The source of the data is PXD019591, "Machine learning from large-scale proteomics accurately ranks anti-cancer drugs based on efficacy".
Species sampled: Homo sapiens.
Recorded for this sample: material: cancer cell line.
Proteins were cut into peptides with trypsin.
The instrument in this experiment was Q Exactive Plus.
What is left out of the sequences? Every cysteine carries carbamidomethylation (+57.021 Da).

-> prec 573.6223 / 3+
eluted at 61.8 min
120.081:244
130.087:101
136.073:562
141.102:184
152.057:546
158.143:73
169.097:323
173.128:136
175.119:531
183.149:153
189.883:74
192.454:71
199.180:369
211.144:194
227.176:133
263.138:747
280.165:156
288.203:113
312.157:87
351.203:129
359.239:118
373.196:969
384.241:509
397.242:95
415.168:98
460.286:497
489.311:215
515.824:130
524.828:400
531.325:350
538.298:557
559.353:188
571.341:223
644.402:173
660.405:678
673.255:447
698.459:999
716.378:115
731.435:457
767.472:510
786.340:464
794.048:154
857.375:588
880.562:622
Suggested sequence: [+43.0058]-FSHEEIAMATVTALR, favoured
Peak assignments:
120.081:244 "F immonium"
130.087:101 "unknown"
136.073:562 "unknown"
141.102:184 "unknown"
152.057:546 "unknown"
158.143:73 "unknown"
169.097:323 "unknown"
173.128:136 "unknown"
175.119:531 "y1"
183.149:153 "unknown"
189.883:74 "unknown"
192.454:71 "unknown"
199.180:369 "unknown"
211.144:194 "unknown"
227.176:133 "unknown"
263.138:747 "unknown"
280.165:156 "unknown"
288.203:113 "y2"
312.157:87 "unknown"
351.203:129 "unknown"
359.239:118 "y3"
373.196:969 "unknown"
384.241:509 "unknown"
397.242:95 "unknown"
415.168:98 "b3"
460.286:497 "y4"
489.311:215 "unknown"
515.824:130 "unknown"
524.828:400 "unknown"
531.325:350 "unknown"
538.298:557 "unknown"
559.353:188 "y5"
571.341:223 "unknown"
644.402:173 "unknown"
660.405:678 "y6"
673.255:447 "b5"
698.459:999 "unknown"
716.378:115 "unknown"
731.435:457 "y7"
767.472:510 "unknown"
786.340:464 "b6"
794.048:154 "unknown"
857.375:588 "b7"
880.562:622 "unknown"